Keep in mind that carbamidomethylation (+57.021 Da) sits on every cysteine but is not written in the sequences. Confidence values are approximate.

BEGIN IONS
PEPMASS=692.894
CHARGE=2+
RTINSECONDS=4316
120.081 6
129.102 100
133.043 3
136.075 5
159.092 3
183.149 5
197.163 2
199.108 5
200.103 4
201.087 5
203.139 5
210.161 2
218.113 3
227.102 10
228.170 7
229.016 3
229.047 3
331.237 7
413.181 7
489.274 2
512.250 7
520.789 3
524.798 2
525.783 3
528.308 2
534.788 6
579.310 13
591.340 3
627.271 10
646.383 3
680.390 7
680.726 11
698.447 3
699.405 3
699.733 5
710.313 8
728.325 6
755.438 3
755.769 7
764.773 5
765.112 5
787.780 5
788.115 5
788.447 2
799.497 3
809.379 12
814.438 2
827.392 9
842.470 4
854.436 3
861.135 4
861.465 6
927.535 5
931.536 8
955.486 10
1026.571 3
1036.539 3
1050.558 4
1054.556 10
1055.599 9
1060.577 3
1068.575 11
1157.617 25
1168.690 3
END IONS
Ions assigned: 203.139 y2 +LA; 331.237 y3 +K; 646.383 y6 +DTV; 931.536 y8 +WV; 1060.577 y9 +E; 1157.617 y10 +P; 579.310 y10++; 228.170 b2 +KV; 854.436 b7; 955.486 b8 +T; 1054.556 b9 +V; 210.161 b2-H2O; 1036.539 b9-H2O; 413.181 internal-PEW; 512.250 internal-VPEW; 728.325 internal-PEWVDT; 159.092 W immonium
Best match: KVPEWVDTVKLA
Probability correct: 0.99
Modifications: none; Theoretical neutral mass: 1383.7762 Da; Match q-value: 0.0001; Protein's organism: Homo sapiens; Precursor neutral mass: 1383.773 Da; Stretches of unproven order: K1-V2, W5-V6, L11-A12

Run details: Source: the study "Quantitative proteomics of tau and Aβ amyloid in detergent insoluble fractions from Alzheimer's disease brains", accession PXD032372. The sample was obtained from Homo sapiens. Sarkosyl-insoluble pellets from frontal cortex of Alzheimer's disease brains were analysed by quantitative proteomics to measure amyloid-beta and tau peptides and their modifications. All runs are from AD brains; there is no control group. Recorded for this sample: material: frontal cortex; clinical group: Alzheimer's disease. Digested with Lys-N. Instrument and fragmentation method: Orbitrap Eclipse, HCD.